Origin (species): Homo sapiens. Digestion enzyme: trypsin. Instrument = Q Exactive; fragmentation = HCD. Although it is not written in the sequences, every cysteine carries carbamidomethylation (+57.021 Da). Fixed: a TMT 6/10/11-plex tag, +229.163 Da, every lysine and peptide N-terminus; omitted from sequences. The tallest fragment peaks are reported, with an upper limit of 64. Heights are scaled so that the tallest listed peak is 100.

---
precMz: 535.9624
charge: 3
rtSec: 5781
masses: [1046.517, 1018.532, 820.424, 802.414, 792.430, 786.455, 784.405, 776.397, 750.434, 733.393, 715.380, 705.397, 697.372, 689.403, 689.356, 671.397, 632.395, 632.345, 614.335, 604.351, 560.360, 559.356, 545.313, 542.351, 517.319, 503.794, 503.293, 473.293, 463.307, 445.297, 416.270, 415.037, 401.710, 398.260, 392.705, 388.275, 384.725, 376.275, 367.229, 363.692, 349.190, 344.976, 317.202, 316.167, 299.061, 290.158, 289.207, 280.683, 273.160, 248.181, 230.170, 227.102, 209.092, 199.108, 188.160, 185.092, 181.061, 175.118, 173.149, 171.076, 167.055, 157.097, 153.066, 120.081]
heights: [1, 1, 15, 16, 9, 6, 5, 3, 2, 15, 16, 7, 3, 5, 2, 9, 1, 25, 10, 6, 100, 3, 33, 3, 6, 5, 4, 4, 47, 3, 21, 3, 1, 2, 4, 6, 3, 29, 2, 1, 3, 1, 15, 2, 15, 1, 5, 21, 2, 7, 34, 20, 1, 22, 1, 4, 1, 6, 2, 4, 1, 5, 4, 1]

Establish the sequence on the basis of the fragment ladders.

Neutral precursor mass: 1604.865 Da, from m/z 535.9624 at charge 3+.

y series, read from the C-terminus, starting from water plus a proton (19.018):
y1 376.275: +357.257 = K(+229.16)
y2 463.307: +87.032 = S
y3 560.360: +97.053 = P
y4 689.403: +129.043 = E
y5 786.455: +97.052 = P
From the end of the y ladder to the whole peptide (MH+): 819.42 = an unread stretch

b ladder from the N-terminus, baseline proton = 1.007:
b1 317.202: +316.195 = S with the terminal +229.16
b2 416.270: +99.068 = V
b3 545.313: +129.043 = E
b4 632.345: +87.032 = S
b5 733.393: +101.048 = T
b6 820.424: +87.031 = S
b8 1046.517: +226.093 = a gap, perhaps E + P
From: last b ion; to: whole peptide (MH+ - H2O); difference: 541.35 = an unread stretch

Matched peptide: SVESTSPEPSK. Calculated mass: 1604.866 Da.

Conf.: 0.99
Ions assigned: 376.275 is y1; 463.307 is y2; 560.360 is y3; 280.683 is y3^2; 689.403 is y4; 786.455 is y5; 317.202 is b1; 416.270 is b2; 545.313 is b3; 632.345 is b4; 733.393 is b5; 820.424 is b6; 1046.517 is b8; 445.297 is y2-H2O; 542.351 is y3-H2O; 671.397 is y4-H2O; 384.725 is y5-H2O^2; 398.260 is b2-H2O; 614.335 is b4-H2O; 715.380 is b5-H2O; 802.414 is b6-H2O; 289.207 is a1; 388.275 is a2; 517.319 is a3; 604.351 is a4; 705.397 is a5; 792.430 is a6; 1018.532 is a8; 157.097 is internal SP-CO; 185.092 is internal SP; 199.108 is internal PE-CO; 209.092 is internal PE-H2O; 227.102 is internal PE; 230.170 is intact tag